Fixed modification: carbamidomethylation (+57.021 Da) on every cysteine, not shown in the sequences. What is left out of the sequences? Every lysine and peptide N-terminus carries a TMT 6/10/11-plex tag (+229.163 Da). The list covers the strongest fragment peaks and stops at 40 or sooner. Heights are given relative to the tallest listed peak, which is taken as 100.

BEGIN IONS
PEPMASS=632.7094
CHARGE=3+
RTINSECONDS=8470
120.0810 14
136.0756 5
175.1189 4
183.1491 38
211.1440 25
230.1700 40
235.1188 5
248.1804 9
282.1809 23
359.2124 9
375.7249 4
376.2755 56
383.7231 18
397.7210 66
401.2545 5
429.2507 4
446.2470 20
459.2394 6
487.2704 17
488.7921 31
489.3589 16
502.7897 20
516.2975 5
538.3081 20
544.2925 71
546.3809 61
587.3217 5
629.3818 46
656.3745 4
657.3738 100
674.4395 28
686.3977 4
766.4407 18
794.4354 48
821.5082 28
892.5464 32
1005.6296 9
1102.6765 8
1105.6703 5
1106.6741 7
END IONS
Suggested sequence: EQGIHPLAFQGLK
Match probability: 99%
Elemental formula: C82[13C]8H144N20[15N]2O22
Protein's organism: Homo sapiens
Observed mass: 1895.106 Da
Order taken from the database: none
Annotated peaks: y1+ at 376.28 | y2+ at 489.36 | y3+ at 546.38 | y4+ at 674.44 | y5+ at 821.51 | y6+ at 892.55 | y7+ at 1005.63 | y8+ at 1102.68 | b1+ at 359.21 | b2+ at 487.27 | b3+ at 544.29 | b4+ at 657.37 | b5+ at 794.44 | b5++ at 397.72 | b6++ at 446.25 | b7++ at 502.79 | b8++ at 538.31 | a3+ at 516.30 | a4+ at 629.38 | a5+ at 766.44 | int. PL-CO at 183.15 | int. PL at 211.14 | int. HP at 235.12 | int. PLA at 282.18 | int. PLAF at 429.25 | imm F at 120.08 | cleaved tag at 230.17

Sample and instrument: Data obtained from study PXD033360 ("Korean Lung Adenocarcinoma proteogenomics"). The sample comes from Homo sapiens. Proteolytic enzyme: trypsin. Instrument: Q Exactive (fragmentation by HCD).